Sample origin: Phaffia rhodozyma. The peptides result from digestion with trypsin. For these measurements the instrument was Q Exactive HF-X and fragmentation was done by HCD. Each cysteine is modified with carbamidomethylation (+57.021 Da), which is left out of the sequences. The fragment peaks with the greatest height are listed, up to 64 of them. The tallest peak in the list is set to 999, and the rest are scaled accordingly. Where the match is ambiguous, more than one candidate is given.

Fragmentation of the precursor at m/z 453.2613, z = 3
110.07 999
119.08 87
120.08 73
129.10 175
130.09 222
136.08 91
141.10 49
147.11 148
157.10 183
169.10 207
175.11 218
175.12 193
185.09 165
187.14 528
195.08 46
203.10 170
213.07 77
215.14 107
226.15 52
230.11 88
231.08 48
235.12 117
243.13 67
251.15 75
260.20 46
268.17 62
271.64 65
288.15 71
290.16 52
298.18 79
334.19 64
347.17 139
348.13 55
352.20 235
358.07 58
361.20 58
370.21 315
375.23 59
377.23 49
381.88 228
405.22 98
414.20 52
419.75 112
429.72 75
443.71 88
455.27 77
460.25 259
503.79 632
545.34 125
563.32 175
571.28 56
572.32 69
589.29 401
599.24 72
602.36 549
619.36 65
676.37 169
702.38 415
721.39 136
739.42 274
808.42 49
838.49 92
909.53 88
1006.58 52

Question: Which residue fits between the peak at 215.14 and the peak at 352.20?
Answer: Between the peaks lies a gap of 137.06, matching histidine (H), for which the residue mass is 137.06.

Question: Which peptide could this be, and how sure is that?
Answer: TLHPAVHGGILSR [99%]

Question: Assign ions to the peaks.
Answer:
110.07 → imm(H)
141.10 → internal PA-CO
169.10 → internal PA
175.12 → y1+
187.14 → a2+
215.14 → b2+
235.12 → internal HP
251.15 → internal LH
268.17 → internal PAV
334.19 → b3-H2O+
352.20 → b3+
370.21 → y7++
375.23 → y3+
381.88 → y11+++
405.22 → internal HPAV
419.75 → y8++
455.27 → y9++
503.79 → y10++
545.34 → y5+
563.32 → y11-H2O++
572.32 → y11++
602.36 → y6+
619.36 → b6+
739.42 → y7+
838.49 → y8+
909.53 → y9+
1006.58 → y10+